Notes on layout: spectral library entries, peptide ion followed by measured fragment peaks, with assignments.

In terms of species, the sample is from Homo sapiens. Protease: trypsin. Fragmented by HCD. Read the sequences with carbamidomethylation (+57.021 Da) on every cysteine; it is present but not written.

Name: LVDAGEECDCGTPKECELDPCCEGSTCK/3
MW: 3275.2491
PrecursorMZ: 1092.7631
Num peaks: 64
102.056 31 imm E
129.103 172 y1-H2O
133.044 33 imm C(cam)
159.077 97 GT internal
185.166 895 a2
187.073 145 DA internal
201.089 39
213.161 321 b2
226.156 109 PK internal
235.120 40
244.094 156 DAG internal
286.143 43 VDA internal
290.081 34 EC internal
300.156 50
307.145 127 y2
328.188 348 b3
373.135 44 DAGE internal
408.192 47 y3
411.225 42
486.220 34
495.228 36 y4
549.706 218 y9(2+)
552.248 90 y5
569.307 297
644.276 41 PKECE internal
681.289 41 y6
757.359 50 PKECEL internal
841.320 171 y7
842.453 44
867.449 32
872.384 257
911.342 31
926.934 121
927.422 164
938.519 42
944.975 116
985.382 131 y16(2+)
985.896 192
1080.391 43 y9-H2O
1098.404 999 y9
1128.591 45
1144.434 45 y19(2+)
1144.956 69
1190.490 32
1201.960 35 y20(2+)
1202.441 40
1213.427 134 y10
1247.636 127
1282.468 82
1326.505 48 y11
1338.494 35
1347.495 32
1423.682 85
1424.673 115
1431.517 40
1440.023 52
1465.523 41
1476.059 42
1533.033 44
1533.554 88
1781.621 50
1967.706 30
1969.721 36
2666.888 34
Chance of being right: 99%